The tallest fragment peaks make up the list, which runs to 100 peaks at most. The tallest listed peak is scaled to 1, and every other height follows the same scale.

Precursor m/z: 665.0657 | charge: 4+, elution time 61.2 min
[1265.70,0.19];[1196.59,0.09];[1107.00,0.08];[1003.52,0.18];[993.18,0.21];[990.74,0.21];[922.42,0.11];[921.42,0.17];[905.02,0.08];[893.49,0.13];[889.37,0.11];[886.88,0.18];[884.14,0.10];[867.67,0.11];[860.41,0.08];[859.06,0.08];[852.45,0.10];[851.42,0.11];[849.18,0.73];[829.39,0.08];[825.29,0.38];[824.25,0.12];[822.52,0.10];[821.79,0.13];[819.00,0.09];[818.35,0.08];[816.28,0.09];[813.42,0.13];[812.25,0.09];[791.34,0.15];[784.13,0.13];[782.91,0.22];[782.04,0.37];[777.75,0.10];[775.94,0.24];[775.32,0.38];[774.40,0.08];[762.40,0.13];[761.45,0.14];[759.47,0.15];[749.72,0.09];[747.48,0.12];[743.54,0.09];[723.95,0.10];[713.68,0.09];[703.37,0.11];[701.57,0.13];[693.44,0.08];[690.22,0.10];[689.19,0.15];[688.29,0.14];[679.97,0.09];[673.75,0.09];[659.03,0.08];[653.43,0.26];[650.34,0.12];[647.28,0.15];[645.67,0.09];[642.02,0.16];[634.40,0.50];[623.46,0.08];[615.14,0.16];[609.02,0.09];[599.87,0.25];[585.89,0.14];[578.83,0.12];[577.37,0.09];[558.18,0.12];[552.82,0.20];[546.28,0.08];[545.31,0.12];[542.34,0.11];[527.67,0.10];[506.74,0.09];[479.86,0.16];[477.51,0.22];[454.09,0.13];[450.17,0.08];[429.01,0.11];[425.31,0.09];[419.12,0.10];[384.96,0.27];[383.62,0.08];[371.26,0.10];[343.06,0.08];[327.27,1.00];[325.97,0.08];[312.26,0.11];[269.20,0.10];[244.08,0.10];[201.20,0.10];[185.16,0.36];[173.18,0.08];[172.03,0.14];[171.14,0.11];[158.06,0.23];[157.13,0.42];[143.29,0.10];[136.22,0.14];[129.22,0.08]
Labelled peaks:
ion	m/z
a2 or y1-H2O	157.13
b2	185.16
y5++	327.27
y11++	634.40
y5	653.43
y20+++	782.04
y21+++	825.29
y22+++	849.18
y17++	990.74
y10	1196.59
Peptide: LAEC(cam)FGHAEFEVAAIEDDPQRPR 99%
Modified residues: carbamidomethylation on C4
Elemental formula: C115H173N33O38S
Cleavages seen: 7 of 22
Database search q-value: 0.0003

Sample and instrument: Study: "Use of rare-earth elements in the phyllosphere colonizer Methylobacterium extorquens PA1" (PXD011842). Sample origin: Methylorubrum extorquens PA1. Proteolytic enzyme: trypsin. Spectra were recorded on Orbitrap Fusion using HCD fragmentation. Low-resolution MS/MS; allow 0.5 m/z on fragment masses.